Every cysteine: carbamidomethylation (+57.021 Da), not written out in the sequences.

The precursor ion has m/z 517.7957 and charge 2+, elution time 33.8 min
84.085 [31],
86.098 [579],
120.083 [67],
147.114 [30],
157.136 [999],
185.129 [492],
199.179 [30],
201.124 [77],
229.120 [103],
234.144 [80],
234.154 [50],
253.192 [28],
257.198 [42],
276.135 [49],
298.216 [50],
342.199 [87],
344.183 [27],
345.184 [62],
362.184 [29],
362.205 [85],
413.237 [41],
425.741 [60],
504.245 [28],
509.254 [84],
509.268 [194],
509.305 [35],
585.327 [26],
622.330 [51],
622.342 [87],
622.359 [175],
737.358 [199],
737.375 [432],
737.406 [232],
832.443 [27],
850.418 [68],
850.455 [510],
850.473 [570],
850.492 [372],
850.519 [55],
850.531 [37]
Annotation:
* 147.114 = y1 +K
* 234.144 = y2 +S
* 362.205 = y3 +Q
* 509.268 = y4 +F
* 622.359 = y5 +I
* 737.375 = y6 +D
* 850.473 = y7 +L
* 425.741 = y7++
* 185.129 = b2 +AI
* 298.216 = b3 +L
* 413.237 = b4 +D
* 832.443 = y7-H2O
* 157.136 = a2
* 201.124 = internal-LD-CO
* 229.120 = internal-LD
* 276.135 = internal-FQ
* 504.245 = internal-DIFQ
* 86.098 = immonium L/I
* 120.083 = immonium F
Sequence: AILDIFQSK
P(correct): 99%
Lower-ranked matches: none found
Formula: C48H79N11O14

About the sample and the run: Taxon: Streptomyces globisporus. Proteins were subjected to digestion with trypsin. Mass spectrometer: TripleTOF 5600.